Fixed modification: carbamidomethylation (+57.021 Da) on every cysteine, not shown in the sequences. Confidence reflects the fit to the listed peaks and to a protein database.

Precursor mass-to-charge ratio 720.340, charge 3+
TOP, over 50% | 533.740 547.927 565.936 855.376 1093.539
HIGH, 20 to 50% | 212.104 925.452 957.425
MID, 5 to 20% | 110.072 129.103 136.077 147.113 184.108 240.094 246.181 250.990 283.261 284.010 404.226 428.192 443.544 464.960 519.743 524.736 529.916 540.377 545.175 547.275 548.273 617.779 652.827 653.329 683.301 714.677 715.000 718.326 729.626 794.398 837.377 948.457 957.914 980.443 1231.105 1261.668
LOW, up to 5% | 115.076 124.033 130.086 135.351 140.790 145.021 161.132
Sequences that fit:
* GPYREDHPNPAMAYANEVK [fairly confident]
Modifications: none; Molecular formula: C94H139N27O30S; Theoretical neutral mass: 2157.9902 Da; Protein: 5-phosphohydroxy-L-lysine phospho-lyase (PHYKPL, Q8IUZ5); Protein positions: 176-194; Observed mass: 2157.998 Da; Order taken from the database: G1-D6, P8-N9, P10-A11, A13-E17
Assignments:
147.113	y1
246.181	y2
794.398	y7
925.452	y8
1093.539	y10
547.275	y10^2
652.827	y12^2
718.326	b6
855.376	b7
428.192	b7^2
533.740	b9^2
617.779	b11^2
683.301	b12^2
957.425	b17^2
129.103	y1-18
130.086	y1-17
837.377	b7-18
524.736	b9-18^2
184.108	int. PN-28
212.104	int. PN
110.072	imm(H)
136.077	imm(Y)
653.329	y12^2 isotope

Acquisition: The biological source of the sample is Homo sapiens. enzyme=trypsin. Note that fragmentation was by HCD.